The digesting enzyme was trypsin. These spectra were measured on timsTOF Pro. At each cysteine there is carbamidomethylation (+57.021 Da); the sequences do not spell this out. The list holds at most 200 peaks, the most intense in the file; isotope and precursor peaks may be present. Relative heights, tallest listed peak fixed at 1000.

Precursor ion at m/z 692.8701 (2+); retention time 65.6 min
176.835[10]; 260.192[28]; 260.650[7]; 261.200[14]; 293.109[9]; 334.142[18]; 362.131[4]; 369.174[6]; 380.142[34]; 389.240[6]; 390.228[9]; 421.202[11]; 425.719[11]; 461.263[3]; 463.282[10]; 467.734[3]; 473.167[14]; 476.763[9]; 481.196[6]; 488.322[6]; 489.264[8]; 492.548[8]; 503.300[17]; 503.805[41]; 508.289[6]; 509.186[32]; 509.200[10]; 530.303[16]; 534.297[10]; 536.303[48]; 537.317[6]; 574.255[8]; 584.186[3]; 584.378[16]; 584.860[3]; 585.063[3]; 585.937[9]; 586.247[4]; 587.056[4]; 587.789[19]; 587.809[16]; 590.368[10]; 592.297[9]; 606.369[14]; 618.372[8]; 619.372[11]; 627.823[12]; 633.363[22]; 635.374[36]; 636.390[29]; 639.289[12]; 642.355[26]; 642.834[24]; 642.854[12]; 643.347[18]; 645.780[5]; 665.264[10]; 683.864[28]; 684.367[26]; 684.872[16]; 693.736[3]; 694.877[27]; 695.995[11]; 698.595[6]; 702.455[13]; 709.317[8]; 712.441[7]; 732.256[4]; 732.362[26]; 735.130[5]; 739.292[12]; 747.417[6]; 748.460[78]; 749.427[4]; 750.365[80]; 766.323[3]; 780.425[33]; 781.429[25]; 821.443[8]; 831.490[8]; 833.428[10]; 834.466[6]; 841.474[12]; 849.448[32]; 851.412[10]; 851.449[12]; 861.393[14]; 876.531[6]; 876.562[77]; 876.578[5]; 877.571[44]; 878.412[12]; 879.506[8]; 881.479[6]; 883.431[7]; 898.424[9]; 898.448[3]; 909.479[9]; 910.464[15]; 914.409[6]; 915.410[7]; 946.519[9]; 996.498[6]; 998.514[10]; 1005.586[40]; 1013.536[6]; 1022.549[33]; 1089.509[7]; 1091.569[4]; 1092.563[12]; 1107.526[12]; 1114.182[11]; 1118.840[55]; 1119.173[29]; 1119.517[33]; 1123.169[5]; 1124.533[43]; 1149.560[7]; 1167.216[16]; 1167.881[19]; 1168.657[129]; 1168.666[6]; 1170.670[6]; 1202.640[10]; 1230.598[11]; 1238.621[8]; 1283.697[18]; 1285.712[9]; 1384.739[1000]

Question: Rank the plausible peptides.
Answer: TDYEKLVFEIK [secure]

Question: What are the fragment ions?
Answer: 260.192 = y2, 389.240 = y3, 536.303 = y4, 635.374 = y5, 748.460 = y6, 876.562 = y7, 1005.586 = y8, 503.300 = y8++, 1168.657 = y9, 1283.697 = y10, 642.355 = y10++, 380.142 = b3, 509.186 = b4, 750.365 = b6, 849.448 = b7, 996.498 = b8, 1238.621 = b10, 362.131 = b3-H2O, 732.362 = b6-H2O, 1107.526 = b9-H2O, 821.443 = a7, 683.864 = parent-H2O++, 1384.739 = parent, 488.322 = internal KLVF, 642.854 = y10++ iso1, 684.367 = parent-H2O++ iso1, 684.872 = parent-H2O++ iso2, 877.571 = y7 iso1

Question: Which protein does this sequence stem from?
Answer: DNA-directed RNA polymerase subunit alpha (rpoA, A0A1J7BX58), residues 193 to 203.

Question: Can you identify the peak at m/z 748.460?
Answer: Ion y6 is the peak at m/z 748.460: the last 6 residues (LVFEIK), charge 1+.

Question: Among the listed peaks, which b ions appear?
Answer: b3, b4, b6, b7, b8 and b10.